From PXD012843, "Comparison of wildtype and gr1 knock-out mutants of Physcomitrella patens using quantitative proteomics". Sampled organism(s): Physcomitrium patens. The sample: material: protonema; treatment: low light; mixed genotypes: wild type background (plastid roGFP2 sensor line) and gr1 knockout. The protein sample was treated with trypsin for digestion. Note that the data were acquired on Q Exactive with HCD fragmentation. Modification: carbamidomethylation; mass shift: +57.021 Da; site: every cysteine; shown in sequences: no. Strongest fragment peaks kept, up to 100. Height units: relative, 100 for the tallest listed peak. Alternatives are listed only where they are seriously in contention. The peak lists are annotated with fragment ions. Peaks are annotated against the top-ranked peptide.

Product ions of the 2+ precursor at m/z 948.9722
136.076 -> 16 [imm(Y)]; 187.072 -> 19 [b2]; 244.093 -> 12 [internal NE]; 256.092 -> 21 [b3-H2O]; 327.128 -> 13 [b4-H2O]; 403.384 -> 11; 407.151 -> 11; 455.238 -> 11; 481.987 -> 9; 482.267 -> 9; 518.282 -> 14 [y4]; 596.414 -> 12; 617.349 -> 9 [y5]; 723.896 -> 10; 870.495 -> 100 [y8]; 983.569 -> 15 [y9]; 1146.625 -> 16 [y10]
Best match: GESAYNEYIPGVVEELK
Match confidence: 90%
Modifications: none
Calculated mass: 1895.9153 Da
Protein: arginine--tRNA ligase (LOC112288833, A0A2K1JSZ7)
Taxon: Physcomitrium patens
Order not shown by the fragments: G1-E2, S3-E7, P10-V12, E14-K17